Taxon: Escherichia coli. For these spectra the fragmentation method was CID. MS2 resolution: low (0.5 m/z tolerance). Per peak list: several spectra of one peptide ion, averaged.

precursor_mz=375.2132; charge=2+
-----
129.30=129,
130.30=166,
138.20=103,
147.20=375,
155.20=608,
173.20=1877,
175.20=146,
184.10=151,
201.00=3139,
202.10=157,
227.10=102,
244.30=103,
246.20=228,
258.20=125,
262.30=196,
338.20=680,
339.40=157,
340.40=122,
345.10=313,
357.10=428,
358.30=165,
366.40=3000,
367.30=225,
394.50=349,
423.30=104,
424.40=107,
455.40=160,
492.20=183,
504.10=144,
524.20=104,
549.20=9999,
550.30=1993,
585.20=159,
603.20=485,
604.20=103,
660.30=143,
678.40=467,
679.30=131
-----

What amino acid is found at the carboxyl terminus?
Lysine, symbol K.

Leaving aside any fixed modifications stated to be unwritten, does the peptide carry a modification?
No modifications to list.

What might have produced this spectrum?
AEGFVVK
Estimated confidence: 0.99

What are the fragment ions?
- 147.20: y1
- 246.20: y2
- 345.10: y3
- 549.20: y5
- 678.40: y6
- 201.00: b2
- 603.20: b6
- 173.20: a2
- 366.40: precursor-H2O^2
- 550.30: y5 M+1
- 604.20: b6 M+1
- 679.30: y6 M+1

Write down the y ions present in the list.
y1, y2, y3, y5 and y6.

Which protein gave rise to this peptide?
Outer membrane protein assembly factor BamA (bamA, P0A940), residues 21 to 27.